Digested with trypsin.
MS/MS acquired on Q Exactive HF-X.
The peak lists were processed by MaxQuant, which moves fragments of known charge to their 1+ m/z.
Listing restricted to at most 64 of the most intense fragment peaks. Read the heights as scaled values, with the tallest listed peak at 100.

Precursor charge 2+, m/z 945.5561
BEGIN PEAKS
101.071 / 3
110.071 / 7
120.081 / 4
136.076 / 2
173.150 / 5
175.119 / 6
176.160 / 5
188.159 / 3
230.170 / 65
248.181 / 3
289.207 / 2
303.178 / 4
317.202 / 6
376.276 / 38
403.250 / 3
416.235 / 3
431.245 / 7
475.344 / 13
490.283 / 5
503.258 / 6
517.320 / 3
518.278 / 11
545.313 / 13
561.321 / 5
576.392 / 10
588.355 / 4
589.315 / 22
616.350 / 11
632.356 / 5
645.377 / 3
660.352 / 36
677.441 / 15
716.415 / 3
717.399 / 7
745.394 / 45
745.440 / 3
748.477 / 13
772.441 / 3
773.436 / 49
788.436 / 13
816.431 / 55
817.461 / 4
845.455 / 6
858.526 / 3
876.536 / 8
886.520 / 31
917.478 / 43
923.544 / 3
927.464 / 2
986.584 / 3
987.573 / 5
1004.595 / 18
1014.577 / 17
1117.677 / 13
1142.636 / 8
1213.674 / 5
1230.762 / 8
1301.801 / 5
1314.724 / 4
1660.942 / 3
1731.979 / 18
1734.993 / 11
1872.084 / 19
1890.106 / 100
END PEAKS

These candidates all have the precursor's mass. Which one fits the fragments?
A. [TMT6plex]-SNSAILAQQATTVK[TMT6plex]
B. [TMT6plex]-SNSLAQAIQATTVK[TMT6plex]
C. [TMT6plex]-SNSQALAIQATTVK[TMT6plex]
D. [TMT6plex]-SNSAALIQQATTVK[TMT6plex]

The answer is D, [TMT6plex]-SNSAALIQQATTVK[TMT6plex]. A count of matched b and y ions gives 17 for A, 13 for B, 13 for C and 21 for D.

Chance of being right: 0.99
Peaks accounted for:
376.28 → y1
475.34 → y2
576.39 → y3
677.44 → y4
748.48 → y5
876.54 → y6
1004.60 → y7
1117.68 → y8
1230.76 → y9
1301.80 → y10
317.20 → b1
431.25 → b2
518.28 → b3
589.32 → b4
660.35 → b5
773.44 → b6
886.52 → b7
1014.58 → b8
1142.64 → b9
1213.67 → b10
1314.72 → b11
858.53 → y6-H2O
986.58 → y7-H2O
987.57 → y7-NH3
289.21 → a1
403.25 → a2
490.28 → a3
561.32 → a4
632.36 → a5
745.44 → a6
1890.11 → prec
101.07 → Imm-Q
230.17 → whole tag